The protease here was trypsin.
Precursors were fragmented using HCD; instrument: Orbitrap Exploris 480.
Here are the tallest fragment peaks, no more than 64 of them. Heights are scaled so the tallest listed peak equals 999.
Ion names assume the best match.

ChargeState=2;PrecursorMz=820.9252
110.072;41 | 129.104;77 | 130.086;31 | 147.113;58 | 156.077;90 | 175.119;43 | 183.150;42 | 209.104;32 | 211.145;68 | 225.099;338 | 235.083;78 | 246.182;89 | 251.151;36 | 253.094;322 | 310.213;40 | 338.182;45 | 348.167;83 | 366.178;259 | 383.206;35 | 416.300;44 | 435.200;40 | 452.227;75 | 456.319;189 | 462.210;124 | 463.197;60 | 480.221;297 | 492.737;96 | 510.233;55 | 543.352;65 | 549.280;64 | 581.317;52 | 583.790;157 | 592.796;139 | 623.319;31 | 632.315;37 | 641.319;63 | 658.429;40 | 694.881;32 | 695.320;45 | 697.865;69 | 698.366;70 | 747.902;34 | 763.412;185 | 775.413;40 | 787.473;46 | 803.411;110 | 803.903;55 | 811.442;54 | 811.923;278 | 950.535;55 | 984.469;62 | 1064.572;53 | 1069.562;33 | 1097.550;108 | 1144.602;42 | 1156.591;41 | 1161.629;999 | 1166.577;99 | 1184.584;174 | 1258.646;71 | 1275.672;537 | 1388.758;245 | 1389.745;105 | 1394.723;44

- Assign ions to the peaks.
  {"110.072": "Imm-H", "175.119": "y1", "225.099": "a2", "235.083": "b2-H2O", "251.151": "internal HL", "253.094": "b2", "338.182": "a3", "348.167": "b3-H2O", "366.178": "b3", "416.300": "y3", "452.227": "a4", "462.210": "b4-H2O", "463.197": "b4-NH3", "480.221": "b4", "581.317": "y9++", "658.429": "y5", "694.881": "y11++", "763.412": "y12++", "787.473": "y6", "811.923": "parent-H2O++", "950.535": "y7", "1064.572": "y8", "1144.602": "y9-NH3", "1161.629": "y9", "1258.646": "y10-NH3", "1275.672": "y10", "1388.758": "y11"}

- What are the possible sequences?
  N(deam)HLNPNYELEKLR
Match confidence: high, 99%

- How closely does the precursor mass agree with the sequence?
  The computed m/z is 820.9232; the error is therefore +2.5 ppm.

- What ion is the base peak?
  The peak at m/z 1161.629 is assigned to y9, which represents the last 9 residues (PNYELEKLR), charge 1+.

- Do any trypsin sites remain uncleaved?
  1 found, after K11.